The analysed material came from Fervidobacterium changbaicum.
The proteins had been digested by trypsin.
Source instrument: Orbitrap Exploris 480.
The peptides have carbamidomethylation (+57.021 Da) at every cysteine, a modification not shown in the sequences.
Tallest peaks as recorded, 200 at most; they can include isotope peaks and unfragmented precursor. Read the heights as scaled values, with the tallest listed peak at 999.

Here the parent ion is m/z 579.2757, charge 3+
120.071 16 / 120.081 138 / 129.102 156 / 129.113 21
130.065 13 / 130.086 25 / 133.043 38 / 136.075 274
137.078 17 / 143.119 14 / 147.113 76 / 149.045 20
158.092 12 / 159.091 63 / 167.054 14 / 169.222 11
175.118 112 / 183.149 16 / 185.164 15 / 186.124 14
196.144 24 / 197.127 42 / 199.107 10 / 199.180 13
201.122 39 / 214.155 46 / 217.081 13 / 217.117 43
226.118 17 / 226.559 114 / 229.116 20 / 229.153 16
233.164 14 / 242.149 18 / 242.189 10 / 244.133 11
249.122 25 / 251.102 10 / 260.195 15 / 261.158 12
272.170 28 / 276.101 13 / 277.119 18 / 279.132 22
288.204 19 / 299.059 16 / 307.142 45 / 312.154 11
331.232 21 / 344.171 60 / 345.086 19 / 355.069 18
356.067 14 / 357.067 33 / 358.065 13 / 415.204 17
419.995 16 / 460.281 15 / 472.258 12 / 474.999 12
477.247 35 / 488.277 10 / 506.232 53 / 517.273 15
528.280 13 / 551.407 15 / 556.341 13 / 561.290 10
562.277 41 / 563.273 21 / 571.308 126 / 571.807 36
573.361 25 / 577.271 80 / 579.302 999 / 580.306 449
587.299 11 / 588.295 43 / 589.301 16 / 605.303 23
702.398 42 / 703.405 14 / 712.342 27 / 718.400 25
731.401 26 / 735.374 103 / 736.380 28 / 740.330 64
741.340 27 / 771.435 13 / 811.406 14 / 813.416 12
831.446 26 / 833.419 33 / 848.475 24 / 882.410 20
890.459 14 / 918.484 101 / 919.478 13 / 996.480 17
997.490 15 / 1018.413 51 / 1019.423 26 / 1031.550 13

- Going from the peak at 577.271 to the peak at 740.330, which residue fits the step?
  They sit 163.059 apart, and that matches tyrosine (Y) (residue mass 163.063).

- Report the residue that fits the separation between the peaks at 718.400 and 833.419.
  A residue mass of 115.027, that of aspartate (D), matches the observed gap of 115.019.

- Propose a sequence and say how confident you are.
  RAYDAYYDLQGLCK
Confidence: 99%

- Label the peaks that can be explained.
  129.10 is y1-18, 129.11 is a1, 130.09 is y1-17, 133.04 is imm(C(cam)), 136.08 is imm(Y), 137.08 is imm(Y) M+1, 147.11 is y1, 307.14 is y2, 477.25 is y4, 506.23 is b4, 577.27 is b5, 605.30 is y5, 712.34 is a6, 718.40 is y6, 740.33 is b6, 741.34 is b6 M+1, 833.42 is y7, 996.48 is y8, 997.49 is y8 M+1, 1018.41 is b8, 1019.42 is b8 M+1